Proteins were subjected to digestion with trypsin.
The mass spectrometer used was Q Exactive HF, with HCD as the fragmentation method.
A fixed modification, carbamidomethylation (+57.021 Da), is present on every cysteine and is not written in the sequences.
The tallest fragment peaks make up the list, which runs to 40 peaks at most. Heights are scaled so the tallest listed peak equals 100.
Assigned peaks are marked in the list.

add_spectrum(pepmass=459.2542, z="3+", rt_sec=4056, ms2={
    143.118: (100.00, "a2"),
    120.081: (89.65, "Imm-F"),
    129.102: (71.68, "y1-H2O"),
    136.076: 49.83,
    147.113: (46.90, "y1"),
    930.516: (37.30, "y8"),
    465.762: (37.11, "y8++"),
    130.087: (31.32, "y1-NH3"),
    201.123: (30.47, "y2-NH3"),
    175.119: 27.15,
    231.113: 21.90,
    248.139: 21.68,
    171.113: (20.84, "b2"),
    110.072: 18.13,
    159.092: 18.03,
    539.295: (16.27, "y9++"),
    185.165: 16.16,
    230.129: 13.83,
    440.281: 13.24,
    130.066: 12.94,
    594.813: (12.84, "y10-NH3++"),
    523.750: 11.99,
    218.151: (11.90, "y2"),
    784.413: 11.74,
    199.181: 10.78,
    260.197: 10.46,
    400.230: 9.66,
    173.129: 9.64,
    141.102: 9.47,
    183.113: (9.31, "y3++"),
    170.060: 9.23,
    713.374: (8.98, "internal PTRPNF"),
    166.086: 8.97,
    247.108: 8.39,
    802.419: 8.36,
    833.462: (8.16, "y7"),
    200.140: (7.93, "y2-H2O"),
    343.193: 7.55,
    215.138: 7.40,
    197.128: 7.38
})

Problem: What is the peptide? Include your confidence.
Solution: GLQFPTRPNFAK (firm)

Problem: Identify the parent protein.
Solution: Uncharacterized protein (GEV33_014427, A0A8J6H608), residues 295 to 306; the same sequence is also encoded elsewhere (other genes: 1).

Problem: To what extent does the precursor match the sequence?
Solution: Error 0.0 ppm vs. calculated m/z 459.2542.

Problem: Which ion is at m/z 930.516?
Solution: The signal at m/z 930.516 is annotated y8: the last 8 residues (PTRPNFAK), charge 1+.

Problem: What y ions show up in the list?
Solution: y1, y2, y3, y7, y8 and y9.